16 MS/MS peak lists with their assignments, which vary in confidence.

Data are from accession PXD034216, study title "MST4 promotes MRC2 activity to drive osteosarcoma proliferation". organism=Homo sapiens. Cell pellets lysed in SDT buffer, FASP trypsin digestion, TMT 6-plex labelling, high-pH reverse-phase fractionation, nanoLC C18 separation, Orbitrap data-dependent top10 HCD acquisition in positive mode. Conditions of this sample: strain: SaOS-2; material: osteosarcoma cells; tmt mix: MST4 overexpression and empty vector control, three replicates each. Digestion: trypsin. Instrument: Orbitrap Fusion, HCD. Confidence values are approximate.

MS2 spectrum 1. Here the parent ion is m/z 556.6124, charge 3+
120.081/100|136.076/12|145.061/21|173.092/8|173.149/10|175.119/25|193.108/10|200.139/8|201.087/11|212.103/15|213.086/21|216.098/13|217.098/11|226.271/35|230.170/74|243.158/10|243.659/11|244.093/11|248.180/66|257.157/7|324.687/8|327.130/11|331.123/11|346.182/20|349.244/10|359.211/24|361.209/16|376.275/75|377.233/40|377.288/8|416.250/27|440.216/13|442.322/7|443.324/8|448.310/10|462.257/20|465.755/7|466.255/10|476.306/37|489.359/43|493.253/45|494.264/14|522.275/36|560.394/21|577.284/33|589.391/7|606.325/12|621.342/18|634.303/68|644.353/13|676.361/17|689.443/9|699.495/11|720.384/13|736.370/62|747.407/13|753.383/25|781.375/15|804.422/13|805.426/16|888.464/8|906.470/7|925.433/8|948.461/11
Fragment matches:
175.119,y1
346.182,y3
493.253,y4
606.325,y5
720.384,y6
359.211,b1
522.275,b2
621.342,b3
736.370,b4
948.461,b6
327.130,int(PN(+0.98)N)
440.216,int(PN(+0.98)NI)
120.081,immonium F
136.076,immonium Y
230.170,intact tag
Sequence: (+229.16)-EYVDPN(+0.98)NIFGNR [95%]
Calculated mass: 1666.8154 Da | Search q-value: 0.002

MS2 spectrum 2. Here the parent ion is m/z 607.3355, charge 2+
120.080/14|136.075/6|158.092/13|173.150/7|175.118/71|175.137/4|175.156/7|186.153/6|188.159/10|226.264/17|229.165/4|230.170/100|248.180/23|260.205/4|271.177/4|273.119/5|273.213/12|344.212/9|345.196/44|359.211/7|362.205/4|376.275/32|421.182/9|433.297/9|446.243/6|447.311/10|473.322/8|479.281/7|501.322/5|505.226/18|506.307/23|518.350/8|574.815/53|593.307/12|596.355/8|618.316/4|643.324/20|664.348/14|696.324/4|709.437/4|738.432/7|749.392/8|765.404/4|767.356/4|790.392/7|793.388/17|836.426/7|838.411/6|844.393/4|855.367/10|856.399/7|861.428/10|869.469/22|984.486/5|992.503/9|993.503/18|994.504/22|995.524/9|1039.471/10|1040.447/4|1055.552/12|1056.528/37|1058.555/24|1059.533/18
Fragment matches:
376.275,y1
447.311,y2
518.350,y3
738.432,y5
869.469,y6
345.196,b1
696.324,b4
767.356,b5
501.322,y3-NH3
136.075,immonium Y
230.170,intact tag
Sequence: (+229.16)-N(+0.98)MGYAAK(+229.16) [98%]
Calculated mass: 1212.6578 Da | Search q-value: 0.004

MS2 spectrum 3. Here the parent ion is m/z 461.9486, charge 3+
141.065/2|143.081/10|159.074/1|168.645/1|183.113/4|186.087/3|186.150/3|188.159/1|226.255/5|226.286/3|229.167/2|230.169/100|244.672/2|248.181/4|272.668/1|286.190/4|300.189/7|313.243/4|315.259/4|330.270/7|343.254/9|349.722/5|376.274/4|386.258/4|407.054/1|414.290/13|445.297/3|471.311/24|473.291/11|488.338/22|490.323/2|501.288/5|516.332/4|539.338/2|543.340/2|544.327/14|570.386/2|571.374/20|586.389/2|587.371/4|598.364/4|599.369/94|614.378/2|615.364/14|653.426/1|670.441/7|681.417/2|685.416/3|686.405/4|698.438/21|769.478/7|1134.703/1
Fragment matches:
376.274,y1
473.291,y2
544.327,y3
272.668,y3++
615.364,y4
686.405,y5
343.254,b1
414.290,b2
471.311,b3
599.369,b4
698.438,b5
769.478,b6
681.417,b5-NH3
315.259,a1
571.374,a4
670.441,a5
143.081,int(AA)
186.087,int(GQ)
230.169,intact tag
Sequence: (+229.16)-IAGQVAAAN(-17.03)K(+229.16) [70%]

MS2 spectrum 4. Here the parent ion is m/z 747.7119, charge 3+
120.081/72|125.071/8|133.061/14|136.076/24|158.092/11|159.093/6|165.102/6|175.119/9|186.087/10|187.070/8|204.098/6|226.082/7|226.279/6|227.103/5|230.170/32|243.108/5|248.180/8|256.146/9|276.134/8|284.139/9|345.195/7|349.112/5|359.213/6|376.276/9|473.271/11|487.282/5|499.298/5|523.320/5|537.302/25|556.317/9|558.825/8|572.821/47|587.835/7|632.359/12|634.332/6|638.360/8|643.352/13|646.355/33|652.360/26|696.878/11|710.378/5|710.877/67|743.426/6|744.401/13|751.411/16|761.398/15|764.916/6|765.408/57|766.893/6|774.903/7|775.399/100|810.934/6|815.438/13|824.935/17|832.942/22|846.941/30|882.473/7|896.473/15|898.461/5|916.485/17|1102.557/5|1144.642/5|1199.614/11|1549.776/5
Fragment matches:
133.061,y1
204.098,y2
345.195,b1
473.271,b4++
537.302,b5++
1144.642,b6
572.821,b6++
646.355,b7++
710.877,b8++
1549.776,b9
775.399,b9++
824.935,b10++
898.461,b11++
186.087,y2-H2O
187.070,y2-NH3
766.893,b9-NH3++
243.108,int(QN)
276.134,int(FQ)
120.081,immonium F
230.170,intact tag
Sequence: (+229.16)-DK(+229.16)NEQAFEEVFQNAN [99%]
Calculated mass: 2240.1115 Da | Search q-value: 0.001

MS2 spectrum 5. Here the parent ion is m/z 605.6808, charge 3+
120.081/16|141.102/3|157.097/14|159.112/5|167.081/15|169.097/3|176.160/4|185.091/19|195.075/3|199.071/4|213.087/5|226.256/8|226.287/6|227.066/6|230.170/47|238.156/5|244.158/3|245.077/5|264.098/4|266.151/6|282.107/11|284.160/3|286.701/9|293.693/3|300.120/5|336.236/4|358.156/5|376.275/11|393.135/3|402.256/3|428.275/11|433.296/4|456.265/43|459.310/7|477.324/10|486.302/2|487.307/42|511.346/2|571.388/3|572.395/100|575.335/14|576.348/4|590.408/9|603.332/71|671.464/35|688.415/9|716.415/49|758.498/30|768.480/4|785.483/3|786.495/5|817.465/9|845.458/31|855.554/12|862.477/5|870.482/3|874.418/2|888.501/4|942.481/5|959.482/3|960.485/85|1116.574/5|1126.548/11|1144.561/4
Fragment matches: -
Sequence: unassigned

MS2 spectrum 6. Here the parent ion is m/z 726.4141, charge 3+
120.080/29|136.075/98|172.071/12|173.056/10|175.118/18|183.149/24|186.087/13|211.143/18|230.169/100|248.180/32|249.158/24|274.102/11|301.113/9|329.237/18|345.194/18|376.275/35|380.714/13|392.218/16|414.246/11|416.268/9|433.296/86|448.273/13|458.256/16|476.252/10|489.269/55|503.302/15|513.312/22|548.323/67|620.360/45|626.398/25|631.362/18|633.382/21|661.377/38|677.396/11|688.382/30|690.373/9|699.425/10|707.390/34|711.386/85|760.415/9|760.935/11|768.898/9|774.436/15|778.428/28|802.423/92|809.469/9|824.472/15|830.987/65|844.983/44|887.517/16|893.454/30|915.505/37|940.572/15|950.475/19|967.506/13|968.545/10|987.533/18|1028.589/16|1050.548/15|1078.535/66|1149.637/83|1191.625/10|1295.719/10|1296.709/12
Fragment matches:
392.218,y3
489.269,y4
1149.637,y11
329.237,b1
416.268,b2
503.302,b3
631.362,b4
688.382,b5
802.423,b6
915.505,b7
1028.589,b8
760.935,b13++
809.469,b14++
844.983,b15++
887.517,a7
136.075,immonium Y
230.169,intact tag
Sequence: (+229.16)-VSSQGNLIPARPAPAPPLY [99%]
Calculated mass: 2176.2207 Da | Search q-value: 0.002

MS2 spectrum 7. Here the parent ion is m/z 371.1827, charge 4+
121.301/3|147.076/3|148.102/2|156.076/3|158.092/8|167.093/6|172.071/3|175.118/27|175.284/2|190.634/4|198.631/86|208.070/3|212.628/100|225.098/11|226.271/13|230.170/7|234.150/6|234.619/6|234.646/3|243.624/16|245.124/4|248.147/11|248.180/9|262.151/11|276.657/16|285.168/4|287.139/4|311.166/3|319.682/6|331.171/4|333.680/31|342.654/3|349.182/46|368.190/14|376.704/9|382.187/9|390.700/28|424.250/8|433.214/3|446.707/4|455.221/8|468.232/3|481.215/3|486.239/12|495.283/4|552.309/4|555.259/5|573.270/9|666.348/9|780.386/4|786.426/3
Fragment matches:
175.118,y1
262.151,y2
349.182,y3
486.239,y4
243.624,y4++
573.270,y5
287.139,y5++
424.250,b1
212.628,b1++
495.283,b2
248.147,b2++
552.309,b3
276.657,b3++
666.348,b4
333.680,b4++
780.386,b5
390.700,b5++
455.221,b6++
158.092,y1-NH3
245.124,y2-NH3
331.171,y3-H2O
468.232,y4-H2O
234.619,y4-H2O++
555.259,y5-H2O
342.654,y6-H2O++
382.187,b5-NH3++
446.707,b6-NH3++
172.071,int(GN)
225.098,int(SH)
230.170,intact tag
Sequence: (+229.16)-H(+57.02)AGNNESHSSR [90%]
Calculated mass: 1480.6970 Da | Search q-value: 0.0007

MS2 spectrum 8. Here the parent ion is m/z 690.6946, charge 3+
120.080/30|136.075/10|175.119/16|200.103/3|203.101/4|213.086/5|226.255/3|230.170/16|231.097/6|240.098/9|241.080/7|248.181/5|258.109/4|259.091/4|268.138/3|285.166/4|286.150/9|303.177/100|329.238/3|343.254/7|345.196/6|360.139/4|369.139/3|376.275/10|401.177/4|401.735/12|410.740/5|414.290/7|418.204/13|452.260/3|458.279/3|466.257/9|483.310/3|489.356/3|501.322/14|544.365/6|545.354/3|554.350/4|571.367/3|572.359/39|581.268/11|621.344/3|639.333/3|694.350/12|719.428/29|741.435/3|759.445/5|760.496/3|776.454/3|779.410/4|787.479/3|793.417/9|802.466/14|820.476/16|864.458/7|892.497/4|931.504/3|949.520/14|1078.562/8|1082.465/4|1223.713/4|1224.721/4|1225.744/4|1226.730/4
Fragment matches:
175.119,y1
303.177,y2
418.204,y3
581.268,y4
694.350,y5
793.417,y6
864.458,y7
343.254,b1
414.290,b2
501.322,b3
572.359,b4
719.428,b5
820.476,b6
949.520,b7
1078.562,b8
285.166,y2-H2O
286.150,y2-NH3
401.177,y3-NH3
483.310,b3-H2O
554.350,b4-H2O
802.466,b6-H2O
931.504,b7-H2O
544.365,a4
200.103,int(QA)
203.101,int(TE-CO)
213.086,int(TE-H2O)
231.097,int(TE)
240.098,int(EQ-H2O)
241.080,int(EE-H2O)
258.109,int(EQ)
259.091,int(EE)
360.139,int(TEE)
120.080,immonium F
136.075,immonium Y
230.170,intact tag
Sequence: (+229.16)-LASAFTEEQAVLYN(+0.98)QR [99%]
Calculated mass: 2069.0632 Da | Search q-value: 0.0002

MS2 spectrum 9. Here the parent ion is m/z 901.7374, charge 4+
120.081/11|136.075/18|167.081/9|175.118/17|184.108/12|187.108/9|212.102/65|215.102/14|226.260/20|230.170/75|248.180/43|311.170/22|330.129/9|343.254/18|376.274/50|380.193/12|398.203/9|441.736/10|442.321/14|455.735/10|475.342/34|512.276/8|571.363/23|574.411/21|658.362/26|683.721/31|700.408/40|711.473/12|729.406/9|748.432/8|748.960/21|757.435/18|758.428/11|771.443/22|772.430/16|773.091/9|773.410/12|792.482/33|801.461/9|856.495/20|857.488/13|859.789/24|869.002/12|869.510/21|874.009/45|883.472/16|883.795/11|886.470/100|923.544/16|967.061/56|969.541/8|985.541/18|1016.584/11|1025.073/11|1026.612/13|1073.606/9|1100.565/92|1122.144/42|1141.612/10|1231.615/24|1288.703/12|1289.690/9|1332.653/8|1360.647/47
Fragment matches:
376.274,y1
475.342,y2
574.411,y3
711.473,y4
969.541,y6
748.960,y9++
792.482,y10++
874.009,y11++
923.544,y12++
967.061,y13++
1016.584,y14++
1073.606,y15++
1122.144,y16++
748.432,y16+++
343.254,b1
442.321,b2
571.363,b3
700.408,b4
771.443,b5
886.470,b6
985.541,b7
1100.565,b8
1231.615,b9
1360.647,b10
1332.653,a10
184.108,int(PN-CO)
187.108,int(VS)
212.102,int(PN)
215.102,int(DV)
311.170,int(PNV)
330.129,int(EEA)
398.203,int(PNVS)
136.075,immonium Y
230.170,intact tag
Sequence: (+229.16)-IVEEADVDMEPNVSVYSGLK(+229.16)EEHVVK(+229.16) picked at isotope +1 [99%]
Calculated mass: 3601.9158 Da | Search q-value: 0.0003

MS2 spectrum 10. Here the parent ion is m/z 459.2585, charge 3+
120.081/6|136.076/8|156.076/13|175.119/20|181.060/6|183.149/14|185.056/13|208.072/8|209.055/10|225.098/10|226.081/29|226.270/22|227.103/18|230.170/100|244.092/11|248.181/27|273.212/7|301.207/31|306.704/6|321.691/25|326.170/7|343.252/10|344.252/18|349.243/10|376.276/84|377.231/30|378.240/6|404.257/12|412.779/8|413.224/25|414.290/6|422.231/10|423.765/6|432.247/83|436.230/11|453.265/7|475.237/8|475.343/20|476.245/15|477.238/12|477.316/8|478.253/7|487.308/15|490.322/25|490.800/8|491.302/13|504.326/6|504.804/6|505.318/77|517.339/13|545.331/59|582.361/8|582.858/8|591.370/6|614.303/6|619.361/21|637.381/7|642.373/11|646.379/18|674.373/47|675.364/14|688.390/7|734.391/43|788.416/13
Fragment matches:
376.276,y1
505.318,y2
642.373,y3
321.691,y3++
377.231,b1
490.322,b2
619.361,b3
734.391,b4
436.230,b5++
487.308,y2-H2O
349.243,a1
591.370,a3
120.081,immonium F
230.170,intact tag
Sequence: (+229.16)-FLEN(+0.98)HEK(+229.16) [99%]
Calculated mass: 1374.7549 Da | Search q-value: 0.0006

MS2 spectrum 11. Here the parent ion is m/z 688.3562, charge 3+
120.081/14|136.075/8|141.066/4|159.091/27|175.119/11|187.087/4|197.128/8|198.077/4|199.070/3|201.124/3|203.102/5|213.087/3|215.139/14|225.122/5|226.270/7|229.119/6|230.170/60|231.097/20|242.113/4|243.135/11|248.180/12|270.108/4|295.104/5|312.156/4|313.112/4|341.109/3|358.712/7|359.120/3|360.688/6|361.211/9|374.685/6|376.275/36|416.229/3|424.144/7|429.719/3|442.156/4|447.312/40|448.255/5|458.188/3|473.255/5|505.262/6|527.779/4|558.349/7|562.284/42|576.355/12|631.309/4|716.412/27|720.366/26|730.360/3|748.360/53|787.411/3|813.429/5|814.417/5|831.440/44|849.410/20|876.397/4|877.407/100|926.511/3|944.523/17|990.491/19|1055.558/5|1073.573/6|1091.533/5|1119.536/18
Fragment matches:
376.275,y1
447.312,y2
576.355,y3
831.440,y6
944.523,y7
1073.573,y8
361.211,b1
505.262,b3
562.284,b4
748.360,b5
877.407,b6
990.491,b7
1119.536,b8
558.349,y3-H2O
716.412,y5-H2O
358.712,y5-H2O++
813.429,y6-H2O
814.417,y6-NH3
926.511,y7-H2O
1055.558,y8-H2O
730.360,b5-H2O
720.366,a5
849.410,a6
1091.533,a8
203.102,int(TE-CO)
213.087,int(TE-H2O)
215.139,int(EL-CO)
225.122,int(EL-H2O)
231.097,int(TE)
243.135,int(EL)
159.091,immonium W
230.170,intact tag
Sequence: (+229.16)-MSGGWELELN(-17.03)GTEAK(+229.16) [75%]

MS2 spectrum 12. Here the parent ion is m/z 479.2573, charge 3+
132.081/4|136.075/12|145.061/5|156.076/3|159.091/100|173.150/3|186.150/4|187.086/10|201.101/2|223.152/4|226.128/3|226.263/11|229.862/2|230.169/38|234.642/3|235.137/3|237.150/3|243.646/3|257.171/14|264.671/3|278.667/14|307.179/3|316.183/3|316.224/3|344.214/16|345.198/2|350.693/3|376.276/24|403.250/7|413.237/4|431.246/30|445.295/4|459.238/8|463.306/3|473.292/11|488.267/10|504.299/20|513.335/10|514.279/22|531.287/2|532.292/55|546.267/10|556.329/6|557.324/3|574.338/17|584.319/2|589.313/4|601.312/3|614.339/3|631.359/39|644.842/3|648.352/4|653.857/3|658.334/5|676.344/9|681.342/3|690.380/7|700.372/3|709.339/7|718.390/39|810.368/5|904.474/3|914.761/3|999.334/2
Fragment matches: -
Sequence: unknown

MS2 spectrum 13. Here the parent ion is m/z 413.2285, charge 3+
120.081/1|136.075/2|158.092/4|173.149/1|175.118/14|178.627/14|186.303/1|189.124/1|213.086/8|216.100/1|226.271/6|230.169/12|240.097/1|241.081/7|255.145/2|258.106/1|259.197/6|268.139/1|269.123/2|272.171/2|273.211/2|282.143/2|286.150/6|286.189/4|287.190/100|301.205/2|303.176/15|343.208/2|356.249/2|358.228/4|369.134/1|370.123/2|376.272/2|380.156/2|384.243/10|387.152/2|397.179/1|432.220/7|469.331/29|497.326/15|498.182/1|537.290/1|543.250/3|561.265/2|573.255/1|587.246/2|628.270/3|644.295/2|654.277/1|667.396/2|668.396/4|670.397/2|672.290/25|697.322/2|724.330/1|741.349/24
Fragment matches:
175.118,y1
303.176,y2
432.220,y3
561.265,y4
644.295,y5
741.349,y6
287.190,b1
384.243,b2
497.326,b3
158.092,y1-NH3
286.150,y2-NH3
543.250,y4-H2O
259.197,a1
356.249,a2
469.331,a3
213.086,int(T(-18.01)E)
240.097,int(EQ-H2O)
258.106,int(EQ)
387.152,int(EEQ)
230.169,intact tag
Sequence: (+229.16)-GPLPT(-18.01)EEQR [80%]; alternatively (+229.16)-GPLPTE(-18.01)EQR [5%]
The site of the modification is ambiguous.

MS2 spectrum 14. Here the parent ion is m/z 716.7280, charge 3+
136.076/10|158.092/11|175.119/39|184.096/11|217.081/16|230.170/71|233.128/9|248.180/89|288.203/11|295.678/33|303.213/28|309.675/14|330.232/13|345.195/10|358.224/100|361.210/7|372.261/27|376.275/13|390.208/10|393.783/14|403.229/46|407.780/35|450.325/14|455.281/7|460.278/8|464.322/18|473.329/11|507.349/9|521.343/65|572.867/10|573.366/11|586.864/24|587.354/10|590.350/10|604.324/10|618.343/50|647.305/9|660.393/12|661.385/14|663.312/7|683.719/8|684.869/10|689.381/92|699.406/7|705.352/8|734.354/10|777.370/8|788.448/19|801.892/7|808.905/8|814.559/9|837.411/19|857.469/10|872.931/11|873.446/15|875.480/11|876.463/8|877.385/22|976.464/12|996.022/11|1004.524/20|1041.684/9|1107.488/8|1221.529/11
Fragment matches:
175.119,y1
403.229,y2
647.305,y4
877.385,y6
976.464,y7
1107.488,y8
1221.529,y9
372.261,b3++
814.559,b4
407.780,b4++
464.322,b5++
1041.684,b6
521.343,b6++
586.864,b7++
158.092,y1-NH3
230.170,intact tag
Sequence: (+229.16)-K(+229.16)GVAINMVTEEDK(+100.02)R [90%]
Calculated mass: 2147.1662 Da | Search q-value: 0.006

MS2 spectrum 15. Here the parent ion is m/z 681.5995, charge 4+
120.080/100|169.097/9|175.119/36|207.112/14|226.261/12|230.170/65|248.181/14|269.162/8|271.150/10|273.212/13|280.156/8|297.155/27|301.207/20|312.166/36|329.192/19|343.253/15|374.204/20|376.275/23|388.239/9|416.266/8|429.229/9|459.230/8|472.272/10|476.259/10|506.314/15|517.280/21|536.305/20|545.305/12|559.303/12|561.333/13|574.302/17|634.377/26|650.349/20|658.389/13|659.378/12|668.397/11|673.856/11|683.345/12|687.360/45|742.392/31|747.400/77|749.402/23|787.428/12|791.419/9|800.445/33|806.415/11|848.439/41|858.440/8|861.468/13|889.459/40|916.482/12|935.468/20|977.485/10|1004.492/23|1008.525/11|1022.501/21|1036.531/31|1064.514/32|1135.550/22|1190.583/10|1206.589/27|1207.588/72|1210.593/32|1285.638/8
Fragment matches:
175.119,y1
416.266,y3
545.305,y4
658.389,y5
787.428,y6
916.482,y7
1285.638,y11
472.272,b2
559.303,b3
687.360,b4
800.445,b5
1210.593,y10-H2O
230.170,intact tag
Sequence: (+229.16)-QNSQLPAQVQN(+0.98)GPSQEELEIQR [85%]
Calculated mass: 2722.3725 Da

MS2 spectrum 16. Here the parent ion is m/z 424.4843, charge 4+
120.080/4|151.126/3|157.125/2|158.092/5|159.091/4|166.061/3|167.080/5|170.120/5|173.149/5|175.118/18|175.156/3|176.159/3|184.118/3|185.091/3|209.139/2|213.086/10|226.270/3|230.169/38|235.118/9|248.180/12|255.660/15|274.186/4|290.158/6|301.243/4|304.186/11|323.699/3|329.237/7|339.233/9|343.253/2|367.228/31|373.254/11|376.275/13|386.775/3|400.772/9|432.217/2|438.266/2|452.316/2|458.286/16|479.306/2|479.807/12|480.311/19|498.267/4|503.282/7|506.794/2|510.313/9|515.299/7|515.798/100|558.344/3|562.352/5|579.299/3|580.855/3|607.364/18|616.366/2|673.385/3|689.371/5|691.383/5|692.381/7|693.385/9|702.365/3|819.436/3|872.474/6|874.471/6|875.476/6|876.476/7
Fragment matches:
175.118,y1
274.186,y2
373.254,y3
510.313,y4
255.660,y4++
607.364,y5
304.186,y5++
367.228,b1
184.118,b1++
480.311,b2
323.699,b4++
876.476,b6
158.092,y1-NH3
702.365,b11-H2O++
339.233,a1
452.316,a2
230.169,intact tag
Sequence: (+229.16)-HLPS(-18.01)TEPDPHVVR [50%]; alternatively (+229.16)-HLPST(-18.01)EPDPHVVR [25%]; alternatively (+229.16)-HLPSTE(-18.01)PDPHVVR [10%]
The site of the modification is ambiguous.